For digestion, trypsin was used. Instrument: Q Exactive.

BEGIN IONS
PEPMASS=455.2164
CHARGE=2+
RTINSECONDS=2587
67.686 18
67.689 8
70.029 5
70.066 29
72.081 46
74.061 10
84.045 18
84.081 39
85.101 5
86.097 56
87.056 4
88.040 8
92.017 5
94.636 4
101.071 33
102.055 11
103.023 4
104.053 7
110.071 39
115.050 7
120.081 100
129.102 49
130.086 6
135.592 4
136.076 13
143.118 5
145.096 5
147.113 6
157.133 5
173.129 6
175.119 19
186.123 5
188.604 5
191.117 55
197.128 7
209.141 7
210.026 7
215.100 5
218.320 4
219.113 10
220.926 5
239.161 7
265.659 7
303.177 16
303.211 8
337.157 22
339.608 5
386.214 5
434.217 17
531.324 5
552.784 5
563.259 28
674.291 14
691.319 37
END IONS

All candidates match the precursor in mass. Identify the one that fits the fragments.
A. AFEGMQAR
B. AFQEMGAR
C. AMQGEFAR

B = AFQEMGAR.

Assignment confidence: very high
Fragment ions: y1 +R at 175.119, y3 +GA at 303.177, y4 +M at 434.217, y5 +E at 563.259, y6 +Q at 691.319, b2 +AF at 219.113, y6-NH3 at 674.291, y6-H2O++ at 337.157, a2 at 191.117, Imm-E-H2O at 84.045, Imm-Q at 101.071, Imm-E at 102.055, Imm-M at 104.053, Imm-F at 120.081